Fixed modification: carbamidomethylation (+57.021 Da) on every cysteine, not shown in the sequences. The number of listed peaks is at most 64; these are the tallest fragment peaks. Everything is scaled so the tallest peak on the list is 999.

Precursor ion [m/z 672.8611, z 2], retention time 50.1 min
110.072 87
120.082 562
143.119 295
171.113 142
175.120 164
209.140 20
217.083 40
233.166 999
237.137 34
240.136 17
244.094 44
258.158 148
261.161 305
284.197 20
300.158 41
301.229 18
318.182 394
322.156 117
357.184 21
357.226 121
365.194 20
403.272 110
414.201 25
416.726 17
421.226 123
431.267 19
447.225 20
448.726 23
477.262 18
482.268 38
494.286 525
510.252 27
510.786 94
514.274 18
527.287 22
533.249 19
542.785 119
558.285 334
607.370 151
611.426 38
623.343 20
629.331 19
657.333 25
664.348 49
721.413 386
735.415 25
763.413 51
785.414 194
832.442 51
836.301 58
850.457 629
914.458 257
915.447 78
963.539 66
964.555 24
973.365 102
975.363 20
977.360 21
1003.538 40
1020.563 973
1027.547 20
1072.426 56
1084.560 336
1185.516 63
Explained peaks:
175.120: y1 +R
322.156: y2 +M[Oxidation]
421.226: y3 +V
558.285: y4 +H
785.414: y6 +NI
914.458: y7 +E
1027.547: y8 +I
514.274: y8++
1084.560: y9 +G
542.785: y9++
261.161: b2 +FI
318.182: b3 +G
431.267: b4 +I
258.158: y2-CH4SO
357.226: y3-CH4SO
494.286: y4-CH4SO
607.370: y5-CH4SO
721.413: y6-CH4SO
850.457: y7-CH4SO
448.726: y7-H2O++
963.539: y8-CH4SO
1020.563: y9-CH4SO
510.786: y9-CH4SO++
657.333: b6-NH3
233.166: a2
403.272: a4
664.348: prec-NH3++
143.119: internal IG-CO
171.113: internal IG
209.140: internal HV-CO
237.137: internal HV
244.094: internal EN
284.197: internal IGI
300.158: internal GIE
365.194: internal NIH
414.201: internal GIEN
110.072: imm. H
120.082: imm. F
Best candidate: FIGIENIHVM[Oxidation]R
Estimated confidence: confident, 99%
Modifications: oxidation on M10
Chemical formula: C60H97N17O16S
Monoisotopic mass: 1343.7020 Da
Precursor mass error: +4.2 ppm
Backbone bonds with an ion: 8 of 10
Source protein: Phosphatidylinositol-3-phosphate phosphatase MTMR7 (MTMR7, Q9Y216)
Location: 270-280

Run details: Species: Homo sapiens. The technique used to fragment the peptides was HCD.